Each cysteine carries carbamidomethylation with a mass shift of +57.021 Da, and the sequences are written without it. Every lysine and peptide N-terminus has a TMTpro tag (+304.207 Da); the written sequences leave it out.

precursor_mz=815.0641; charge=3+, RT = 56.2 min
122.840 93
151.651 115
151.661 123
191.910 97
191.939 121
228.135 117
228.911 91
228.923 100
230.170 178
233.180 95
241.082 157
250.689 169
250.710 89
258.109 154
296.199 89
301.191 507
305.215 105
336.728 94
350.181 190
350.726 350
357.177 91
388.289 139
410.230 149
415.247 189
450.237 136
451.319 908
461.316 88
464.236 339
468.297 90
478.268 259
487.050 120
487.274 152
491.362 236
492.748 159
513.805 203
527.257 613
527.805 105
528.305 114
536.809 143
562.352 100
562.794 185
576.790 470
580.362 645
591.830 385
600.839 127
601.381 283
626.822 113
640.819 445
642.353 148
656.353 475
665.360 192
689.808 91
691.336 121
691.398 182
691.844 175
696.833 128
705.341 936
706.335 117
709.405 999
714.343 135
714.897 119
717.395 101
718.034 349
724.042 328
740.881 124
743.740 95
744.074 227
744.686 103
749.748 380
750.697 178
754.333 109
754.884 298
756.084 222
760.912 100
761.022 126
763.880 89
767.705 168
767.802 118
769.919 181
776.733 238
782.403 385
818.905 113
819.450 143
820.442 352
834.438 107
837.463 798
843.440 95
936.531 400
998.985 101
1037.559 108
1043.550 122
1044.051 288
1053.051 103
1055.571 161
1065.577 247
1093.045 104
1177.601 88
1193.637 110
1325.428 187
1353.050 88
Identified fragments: 451.319 -> y1; 580.362 -> y2; 709.405 -> y3; 837.463 -> y4; 936.531 -> y5; 1065.577 -> y6; 1193.637 -> y7; 461.316 -> b1; 350.181 -> b3 2+; 464.236 -> b5 2+; 492.748 -> b6 2+; 689.808 -> b9 2+; 754.333 -> b10 2+; 562.352 -> y2-H2O; 691.398 -> y3-H2O; 819.450 -> y4-H2O; 820.442 -> y4-NH3; 410.230 -> y4-H2O 2+; 601.381 -> b3-H3PO4; 301.191 -> b3-H3PO4 2+; 350.726 -> b4-H3PO4 2+; 415.247 -> b5-H3PO4 2+; 527.257 -> b7-H3PO4 2+; 576.790 -> b8-H3PO4 2+; 640.819 -> b9-H3PO4 2+; 705.341 -> b10-H3PO4 2+; 754.884 -> b11-H3PO4 2+; 818.905 -> b12-H3PO4 2+; 782.403 -> parent-H3PO4 3+; 228.135 -> int. VQ; 258.109 -> int. QE; 357.177 -> int. VQE; 305.215 -> cleaved tag
Shortlist:
#1 RGT[+79.9663]VEGS[+79.9663]VQEVQEEK: near certain
Modified residues: phosphorylation on T3 and phosphorylation on S7
Chemical formula: C84[13C]14H167N23[15N]4O40P2
Calculated mass: 2442.1690 Da
Precursor mass error: +0.6 ppm
Bond coverage: 11 of 14
Taxon: Mus musculus

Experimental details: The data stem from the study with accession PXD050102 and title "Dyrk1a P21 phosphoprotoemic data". Biological source: Mus musculus. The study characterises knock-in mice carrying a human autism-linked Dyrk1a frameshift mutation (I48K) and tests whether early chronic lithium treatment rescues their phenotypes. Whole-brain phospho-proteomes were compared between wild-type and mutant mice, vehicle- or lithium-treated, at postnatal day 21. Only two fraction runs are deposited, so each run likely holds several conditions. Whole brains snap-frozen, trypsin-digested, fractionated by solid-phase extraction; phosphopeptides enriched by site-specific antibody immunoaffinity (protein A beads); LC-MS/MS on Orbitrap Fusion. Recorded for this sample: material: whole brain; time: postnatal day 21; extract: phosphopeptide immunoaffinity enrichment. Proteins were digested with trypsin. Instrument and fragmentation method: Orbitrap Fusion, HCD.